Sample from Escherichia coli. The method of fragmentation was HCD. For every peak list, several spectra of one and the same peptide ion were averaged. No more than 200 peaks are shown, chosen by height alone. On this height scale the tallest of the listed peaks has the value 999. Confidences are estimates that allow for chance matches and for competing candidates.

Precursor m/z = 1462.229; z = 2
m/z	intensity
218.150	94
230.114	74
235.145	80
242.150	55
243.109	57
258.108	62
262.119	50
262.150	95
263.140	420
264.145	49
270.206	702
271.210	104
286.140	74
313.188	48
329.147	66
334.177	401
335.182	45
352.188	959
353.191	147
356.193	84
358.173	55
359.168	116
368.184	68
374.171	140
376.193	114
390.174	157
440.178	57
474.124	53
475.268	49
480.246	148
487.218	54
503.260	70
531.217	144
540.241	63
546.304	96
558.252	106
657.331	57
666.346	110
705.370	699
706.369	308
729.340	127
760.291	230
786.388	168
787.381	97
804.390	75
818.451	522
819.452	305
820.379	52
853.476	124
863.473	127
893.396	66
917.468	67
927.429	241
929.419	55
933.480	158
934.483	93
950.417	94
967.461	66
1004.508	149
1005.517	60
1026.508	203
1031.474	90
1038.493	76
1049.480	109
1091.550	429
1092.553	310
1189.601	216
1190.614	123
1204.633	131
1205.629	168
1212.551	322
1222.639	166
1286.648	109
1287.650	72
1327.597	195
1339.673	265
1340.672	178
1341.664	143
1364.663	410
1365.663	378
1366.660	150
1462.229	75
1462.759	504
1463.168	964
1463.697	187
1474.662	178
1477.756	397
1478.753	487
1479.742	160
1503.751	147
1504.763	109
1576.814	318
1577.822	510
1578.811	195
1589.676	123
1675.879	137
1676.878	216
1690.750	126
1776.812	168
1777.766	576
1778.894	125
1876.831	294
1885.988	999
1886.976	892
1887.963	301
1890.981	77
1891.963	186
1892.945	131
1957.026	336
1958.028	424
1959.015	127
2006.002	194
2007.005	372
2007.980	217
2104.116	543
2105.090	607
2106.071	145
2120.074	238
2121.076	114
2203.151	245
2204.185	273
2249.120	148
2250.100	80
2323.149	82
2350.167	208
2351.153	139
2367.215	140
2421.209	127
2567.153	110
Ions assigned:
262.150 y2
705.370 y6
818.451 y7
933.480 y8
1004.508 y9
1091.550 y10
1204.633 y11
1364.663 y12
1477.756 y13
1576.814 y14
1675.879 y15
1891.963 y17
2007.005 y18
2120.074 y19
2249.120 y20
2350.167 y21
2421.209 y22
262.119 b2
390.174 b3
503.260 b4
804.390 b7
917.468 b8
657.331 b6-H2O
786.388 b7-H2O
475.268 a4
1462.229 precursor++
313.188 int(QLA)
356.193 int(NQL)
706.369 y6 isotope
787.381 b7-H2O isotope
819.452 y7 isotope
934.483 y8 isotope
1005.517 y9 isotope
1092.553 y10 isotope
1205.629 y11 isotope
1365.663 y12 isotope
1366.660 y12 2nd isotope
1478.753 y13 isotope
1479.742 y13 2nd isotope
1577.822 y14 isotope
1578.811 y14 2nd isotope
1676.878 y15 isotope
1892.945 y17 isotope
2007.980 y18 isotope
2121.076 y19 isotope
2250.100 y20 isotope
2351.153 y21 isotope
Peptide: FNQLATEIDN[Deamidated]TVVLC[Carbamidomethyl]ISADLPFAQSR
Assignment confidence: 99%
Other candidates: none in contention
Elemental formula: C128H203N33O43S
Theoretical neutral mass: 2922.4433 Da
Backbone bonds with an ion: 19 of 25
Order taken from the database: F1-N2, N10-T11, P21-Q24, S25-R26